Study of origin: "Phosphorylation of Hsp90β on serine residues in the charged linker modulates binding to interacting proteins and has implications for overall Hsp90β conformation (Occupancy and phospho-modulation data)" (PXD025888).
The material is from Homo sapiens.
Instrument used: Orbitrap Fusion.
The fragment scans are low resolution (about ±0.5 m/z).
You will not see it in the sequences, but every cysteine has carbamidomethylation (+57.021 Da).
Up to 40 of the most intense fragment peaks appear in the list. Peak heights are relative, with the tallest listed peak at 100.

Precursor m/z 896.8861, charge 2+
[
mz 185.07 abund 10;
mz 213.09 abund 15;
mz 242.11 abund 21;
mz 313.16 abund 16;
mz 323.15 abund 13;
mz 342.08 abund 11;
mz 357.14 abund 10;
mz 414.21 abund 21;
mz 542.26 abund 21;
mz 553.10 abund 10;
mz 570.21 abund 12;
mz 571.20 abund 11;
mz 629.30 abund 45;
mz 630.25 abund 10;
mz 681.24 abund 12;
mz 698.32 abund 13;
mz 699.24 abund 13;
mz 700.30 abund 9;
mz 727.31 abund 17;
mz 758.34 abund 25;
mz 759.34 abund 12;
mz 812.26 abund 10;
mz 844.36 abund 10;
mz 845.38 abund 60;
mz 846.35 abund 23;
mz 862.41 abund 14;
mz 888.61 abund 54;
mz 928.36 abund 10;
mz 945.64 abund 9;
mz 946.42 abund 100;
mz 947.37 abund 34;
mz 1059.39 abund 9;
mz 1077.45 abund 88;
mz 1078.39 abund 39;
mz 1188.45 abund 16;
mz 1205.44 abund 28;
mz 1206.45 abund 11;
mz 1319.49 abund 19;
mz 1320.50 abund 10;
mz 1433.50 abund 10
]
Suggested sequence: ETENNQMTSESGATAGR(+10.01)
Confidence: 99%
Modifications: a heavy SILAC label on R17
Formula: C61[13C]6H111N19[15N]4O32S
Error: +0.4 ppm
Share of listed intensity explained: 80%
Taxon: Homo sapiens
Assignments:
185.07  y(1)
242.11  y(2)
313.16  y(3)
414.21  y(4)
542.26  y(6)
629.30  y(7)
758.34  y(8)
845.38  y(9)
946.42  y(10)
1077.45  y(11)
1205.44  y(12)
1319.49  y(13)
1433.50  y(14)
928.36  y(10)-H2O
1059.39  y(11)-H2O
1188.45  y(12)-NH3
213.09  b(2)-H2O
342.08  b(3)-H2O
570.21  b(5)-H2O
698.32  b(6)-H2O
699.24  b(6)-NH3
630.25  y(7) 13C
759.34  y(8) 13C
846.35  y(9) 13C
947.37  y(10) 13C
1078.39  y(11) 13C
1206.45  y(12) 13C
1320.50  y(13) 13C